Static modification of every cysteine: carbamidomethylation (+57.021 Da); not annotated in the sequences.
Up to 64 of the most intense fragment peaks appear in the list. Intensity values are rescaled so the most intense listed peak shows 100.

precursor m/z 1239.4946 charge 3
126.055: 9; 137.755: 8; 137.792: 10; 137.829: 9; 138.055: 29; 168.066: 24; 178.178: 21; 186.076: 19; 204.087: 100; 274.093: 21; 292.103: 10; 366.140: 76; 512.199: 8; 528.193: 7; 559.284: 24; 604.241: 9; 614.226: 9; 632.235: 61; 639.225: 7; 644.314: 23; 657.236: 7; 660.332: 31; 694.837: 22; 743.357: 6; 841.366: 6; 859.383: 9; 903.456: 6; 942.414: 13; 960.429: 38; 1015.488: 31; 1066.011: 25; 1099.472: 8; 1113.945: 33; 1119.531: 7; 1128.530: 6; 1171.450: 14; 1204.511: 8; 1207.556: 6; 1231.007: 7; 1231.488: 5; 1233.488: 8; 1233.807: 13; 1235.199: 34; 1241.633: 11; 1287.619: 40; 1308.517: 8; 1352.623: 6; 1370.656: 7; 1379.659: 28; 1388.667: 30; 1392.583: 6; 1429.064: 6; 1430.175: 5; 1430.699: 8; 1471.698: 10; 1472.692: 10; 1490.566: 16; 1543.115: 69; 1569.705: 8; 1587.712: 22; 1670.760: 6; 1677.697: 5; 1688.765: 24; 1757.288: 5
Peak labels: y10+ = 1099.472, y21++ = 1113.945, y22++ = 1171.450, y26++ = 1429.064, y28++ = 1543.115, b6+ = 632.235, b13+ = 1490.566, b6-H2O+ = 614.226, a6+ = 604.241, p-H2O+++ = 1233.488, p-NH3+++ = 1233.807
Rank 1: GAECDVPMNQCIDPSCGGHGSCIDGNCVCAAGYK, toss-up, 60%; other, toss-up, 40%
Measured neutral mass: 3715.462 Da
Likely interfering peptide: SATPATDGSATPATDGSVTPATDGSITPATDGSVTPATDR/3 at m/z 1239.92, with y5+ = 559.284, y6+ = 660.332, b10+ = 859.383, y9+ = 903.456, b11+ = 960.429, y11+ = 1119.531, y13+ = 1287.619, y14+ = 1388.667, b18+ = 1587.712, b19+ = 1688.765

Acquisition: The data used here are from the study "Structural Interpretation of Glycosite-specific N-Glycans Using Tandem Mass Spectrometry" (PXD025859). Proteins reduced (DTT), alkylated (iodoacetamide), trypsin digested twice, desalted on C18/HLB; intact glycopeptides enriched by Oasis MAX and/or ZIC-HILIC in different orders; some treated with exoglycosidases; LC-MS/MS on Orbitrap Fusion Lumos with stepped collision energy. Conditions of this sample: organism: Mus musculus; material: brain; treatment: untreated; extract: MAX glycopeptide enrichment. Proteins were proteolysed with trypsin. The measurements used Orbitrap Fusion Lumos as the mass spectrometer and HCD for fragmentation.